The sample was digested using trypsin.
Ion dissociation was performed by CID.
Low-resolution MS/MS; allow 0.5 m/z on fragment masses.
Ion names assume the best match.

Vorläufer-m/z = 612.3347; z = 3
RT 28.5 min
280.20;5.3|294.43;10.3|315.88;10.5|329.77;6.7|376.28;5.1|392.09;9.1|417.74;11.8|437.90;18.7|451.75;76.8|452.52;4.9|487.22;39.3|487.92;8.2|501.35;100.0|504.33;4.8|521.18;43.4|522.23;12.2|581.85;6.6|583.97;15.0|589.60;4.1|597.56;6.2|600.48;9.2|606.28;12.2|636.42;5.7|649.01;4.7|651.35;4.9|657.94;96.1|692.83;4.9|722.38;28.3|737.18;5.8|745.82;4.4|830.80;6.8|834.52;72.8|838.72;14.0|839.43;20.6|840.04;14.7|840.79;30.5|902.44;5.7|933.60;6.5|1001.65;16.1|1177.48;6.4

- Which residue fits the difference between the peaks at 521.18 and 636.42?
  Delta = 115.24; match: aspartate (D) (residue mass 115.03).

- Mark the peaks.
  392.09 y3+; 521.18 y4+; 636.42 y5+; 737.18 y6+; 834.52 y7+; 417.74 y7++; 933.60 y8+; 1177.48 y10+; 589.60 y10++; 294.43 b1++; 329.77 b2++; 902.44 b4+; 451.75 b4++; 1001.65 b5+; 501.35 b5++; 600.48 b7++; 657.94 b8++; 722.38 b9++; 830.80 b11++; 649.01 b8-H2O++; 606.28 precursor-H2O+++; 522.23 y4+ M+1

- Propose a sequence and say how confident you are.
  [TMT6plex]-K[TMT6plex]APFVPTDEC[Carbamidomethyl]GR
ID confidence: confident